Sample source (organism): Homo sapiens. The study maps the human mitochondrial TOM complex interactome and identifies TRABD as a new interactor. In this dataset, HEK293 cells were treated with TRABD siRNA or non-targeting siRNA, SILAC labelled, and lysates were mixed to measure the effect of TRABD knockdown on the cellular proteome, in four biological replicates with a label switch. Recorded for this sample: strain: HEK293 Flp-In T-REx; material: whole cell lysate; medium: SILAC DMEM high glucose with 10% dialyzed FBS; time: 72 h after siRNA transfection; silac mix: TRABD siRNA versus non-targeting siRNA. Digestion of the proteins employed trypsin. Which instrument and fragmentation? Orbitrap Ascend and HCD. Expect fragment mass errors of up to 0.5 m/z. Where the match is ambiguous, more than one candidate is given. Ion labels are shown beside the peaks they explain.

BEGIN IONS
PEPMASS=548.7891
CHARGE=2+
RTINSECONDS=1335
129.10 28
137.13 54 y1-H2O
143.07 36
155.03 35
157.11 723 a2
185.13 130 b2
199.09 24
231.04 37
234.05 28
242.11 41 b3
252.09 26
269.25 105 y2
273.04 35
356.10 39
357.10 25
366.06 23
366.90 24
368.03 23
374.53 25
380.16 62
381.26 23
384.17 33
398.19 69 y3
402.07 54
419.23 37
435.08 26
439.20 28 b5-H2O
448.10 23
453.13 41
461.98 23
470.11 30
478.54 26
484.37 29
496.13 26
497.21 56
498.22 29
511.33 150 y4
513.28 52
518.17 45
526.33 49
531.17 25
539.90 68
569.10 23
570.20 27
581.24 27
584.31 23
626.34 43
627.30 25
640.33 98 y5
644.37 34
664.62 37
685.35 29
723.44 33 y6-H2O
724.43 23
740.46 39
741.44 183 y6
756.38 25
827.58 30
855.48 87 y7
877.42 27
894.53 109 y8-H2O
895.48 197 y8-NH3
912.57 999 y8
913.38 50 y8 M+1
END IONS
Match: AIGNTELENK[+8.0142] (confident)
Calculated monoisotopic mass: 1095.5652 Da
Matched intensity: 66%
Backbone bonds with an ion: 7 of 9
Protein match: Exosome RNA helicase MTR4 (MTREX, P42285)
Location: 1013-1022
Taxon: Homo sapiens